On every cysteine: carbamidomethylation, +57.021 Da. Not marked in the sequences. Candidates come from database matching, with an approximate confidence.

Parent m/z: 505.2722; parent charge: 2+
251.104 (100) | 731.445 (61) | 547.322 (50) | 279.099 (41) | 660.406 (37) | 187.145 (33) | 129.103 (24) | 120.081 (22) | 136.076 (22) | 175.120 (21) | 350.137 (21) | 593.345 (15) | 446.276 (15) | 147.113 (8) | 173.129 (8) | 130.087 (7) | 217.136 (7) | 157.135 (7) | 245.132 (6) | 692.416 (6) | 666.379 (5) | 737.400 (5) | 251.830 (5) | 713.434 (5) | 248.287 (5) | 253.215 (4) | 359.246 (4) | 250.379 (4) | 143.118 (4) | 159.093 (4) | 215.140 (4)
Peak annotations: 251.104 [a2], 731.445 [y7], 547.322 [y5], 279.099 [b2], 660.406 [y6], 187.145 [internal LT-CO], 136.076 [imm Y], 175.120 [y1], 350.137 [b3], 446.276 [y4], 713.434 [y7-H2O], 359.246 [y3], 215.140 [internal LT]
Candidate: DYALTSALR
ID confidence: firm, 99%
Formula: C44H72N12O15 | Backbone bonds with an ion: 6 of 8 | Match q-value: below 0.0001 | Measured neutral mass: 1008.530 Da

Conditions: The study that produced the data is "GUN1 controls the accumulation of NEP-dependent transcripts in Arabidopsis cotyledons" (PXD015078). The sample derives from Arabidopsis thaliana. Conditions of this sample: strain: Col-0; genotype: wild type; material: seedlings (cotyledons); treatment: lincomycin; time: 6 days after sowing; extract: soluble protein fraction. Peptides were generated by digestion with trypsin. What were the spectra measured on? Q Exactive.